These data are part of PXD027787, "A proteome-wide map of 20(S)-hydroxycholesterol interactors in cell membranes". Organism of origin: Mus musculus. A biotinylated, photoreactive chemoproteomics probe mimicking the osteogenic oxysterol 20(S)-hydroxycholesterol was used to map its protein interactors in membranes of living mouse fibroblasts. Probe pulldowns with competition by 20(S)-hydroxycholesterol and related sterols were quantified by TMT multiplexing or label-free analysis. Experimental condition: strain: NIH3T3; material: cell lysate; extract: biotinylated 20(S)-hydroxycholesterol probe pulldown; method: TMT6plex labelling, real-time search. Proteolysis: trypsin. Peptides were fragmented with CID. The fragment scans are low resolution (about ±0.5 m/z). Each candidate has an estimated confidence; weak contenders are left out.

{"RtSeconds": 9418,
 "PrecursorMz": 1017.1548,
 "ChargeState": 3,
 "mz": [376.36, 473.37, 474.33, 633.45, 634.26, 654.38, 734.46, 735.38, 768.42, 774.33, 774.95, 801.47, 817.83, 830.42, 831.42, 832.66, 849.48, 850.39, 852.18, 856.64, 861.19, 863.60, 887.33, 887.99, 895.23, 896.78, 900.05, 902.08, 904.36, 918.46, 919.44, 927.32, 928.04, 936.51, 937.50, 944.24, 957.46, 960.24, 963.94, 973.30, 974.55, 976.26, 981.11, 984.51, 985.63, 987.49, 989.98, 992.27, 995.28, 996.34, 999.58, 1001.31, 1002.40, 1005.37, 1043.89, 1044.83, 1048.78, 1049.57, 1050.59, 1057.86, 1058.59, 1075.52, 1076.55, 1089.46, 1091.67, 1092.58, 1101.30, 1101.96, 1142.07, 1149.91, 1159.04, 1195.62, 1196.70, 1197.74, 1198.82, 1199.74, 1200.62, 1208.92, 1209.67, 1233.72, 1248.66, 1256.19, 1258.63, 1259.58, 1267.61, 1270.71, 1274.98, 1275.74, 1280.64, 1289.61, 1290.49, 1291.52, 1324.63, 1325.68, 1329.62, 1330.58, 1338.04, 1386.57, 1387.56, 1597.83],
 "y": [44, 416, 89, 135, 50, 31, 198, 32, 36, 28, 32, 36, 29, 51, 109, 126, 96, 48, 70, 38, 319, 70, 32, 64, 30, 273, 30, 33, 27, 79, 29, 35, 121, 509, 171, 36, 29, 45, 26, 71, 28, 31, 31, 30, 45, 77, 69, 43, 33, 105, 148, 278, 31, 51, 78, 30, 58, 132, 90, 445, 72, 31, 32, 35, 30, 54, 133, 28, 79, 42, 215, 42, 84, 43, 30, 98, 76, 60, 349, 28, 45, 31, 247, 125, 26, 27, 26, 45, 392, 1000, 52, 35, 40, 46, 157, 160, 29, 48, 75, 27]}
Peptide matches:
1) AIHM(+15.99)ALDC(+57.02)C(+57.02)GIAGPLEQFISDTC(+57.02)PK(+229.16), 90%
2) AIH(+15.99)MALDC(+57.02)C(+57.02)GIAGPLEQFISDTC(+57.02)PK(+229.16), 5%
Modified residues: oxidation on M4, carbamidomethylation on C8, carbamidomethylation on C9, carbamidomethylation on C23 and a TMT 6/10/11-plex tag on K25; Monoisotopic mass: 3048.4380 Da; Intensity explained: 48%; Observed mass: 3048.443 Da
What each peak is for the leading candidate:
m/z 376.36: y(1)
m/z 473.37: y(2)
m/z 474.33: y(2) isotope
m/z 633.45: y(3)
m/z 634.26: y(3) isotope
m/z 734.46: y(4)
m/z 735.38: y(4) isotope
m/z 768.42: b(7)
m/z 831.42: y(5)-H2O
m/z 832.66: y(12)++
m/z 849.48: y(5)
m/z 850.39: y(5) isotope
m/z 861.19: y(13)++
m/z 863.60: b(16)++
m/z 896.78: y(14)++
m/z 936.51: y(6)
m/z 937.50: y(6) isotope
m/z 1001.31: b(18)++
m/z 1049.57: y(7)
m/z 1050.59: y(7) isotope
m/z 1057.86: b(19)++
m/z 1101.30: b(20)++
m/z 1196.70: y(8)
m/z 1197.74: y(8) isotope
m/z 1258.63: b(11)
m/z 1259.58: b(11) isotope
m/z 1324.63: y(9)
m/z 1329.62: b(12)
m/z 1330.58: b(12) isotope
m/z 1386.57: b(13)